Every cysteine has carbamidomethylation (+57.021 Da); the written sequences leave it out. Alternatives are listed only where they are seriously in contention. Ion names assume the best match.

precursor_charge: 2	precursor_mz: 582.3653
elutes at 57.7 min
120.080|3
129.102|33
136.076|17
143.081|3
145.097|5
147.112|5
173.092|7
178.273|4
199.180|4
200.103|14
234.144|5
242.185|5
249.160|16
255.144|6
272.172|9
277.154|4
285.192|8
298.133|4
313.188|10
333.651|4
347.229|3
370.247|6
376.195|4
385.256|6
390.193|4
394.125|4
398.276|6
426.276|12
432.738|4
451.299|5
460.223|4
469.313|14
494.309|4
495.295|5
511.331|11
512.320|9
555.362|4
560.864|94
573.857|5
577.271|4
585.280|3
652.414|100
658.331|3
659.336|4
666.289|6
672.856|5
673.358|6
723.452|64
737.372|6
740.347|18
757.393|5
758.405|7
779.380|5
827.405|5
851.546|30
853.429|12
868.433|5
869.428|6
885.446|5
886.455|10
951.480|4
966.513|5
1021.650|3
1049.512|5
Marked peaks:
272.172 y2
385.256 y3
555.362 y5
652.414 y6
723.452 y7
851.546 y8
426.276 y8++
1021.650 y10
511.331 y10++
143.081 b1
200.103 b2
313.188 b3
512.320 b5
255.144 y2-NH3
494.309 b5-H2O
495.295 b5-NH3
285.192 a3
573.857 prec-NH3++
242.185 int(LK)
370.247 int(GLKA)
Suggested sequence: (carb)-VGLKAPGIIPR
Posterior probability: 0.85
Lower-ranked matches: something else (prob. 0.15)
Modifications: carbamylation on the N-terminus | Bond coverage: 8 of 10 | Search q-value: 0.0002 | From protein: ATP synthase F(1) complex subunit alpha, mitochondrial (Atp5f1a, Q03265) | Protein positions: 172-182 | Species: Mus musculus | Stretches of unproven order: G7-I8, P10-R11

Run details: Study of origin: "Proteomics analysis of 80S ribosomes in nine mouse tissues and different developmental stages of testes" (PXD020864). Species: Mus musculus. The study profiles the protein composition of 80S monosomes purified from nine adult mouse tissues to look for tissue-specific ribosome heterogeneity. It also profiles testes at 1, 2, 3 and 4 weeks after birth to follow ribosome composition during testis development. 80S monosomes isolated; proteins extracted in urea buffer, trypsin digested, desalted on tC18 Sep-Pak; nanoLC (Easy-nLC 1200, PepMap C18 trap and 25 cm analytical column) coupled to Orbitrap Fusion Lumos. Conditions of this sample: material: liver; time: adult; extract: 80S ribosome (monosome) proteins. Digestion was done with trypsin. These are HCD spectra acquired on Orbitrap Fusion Lumos.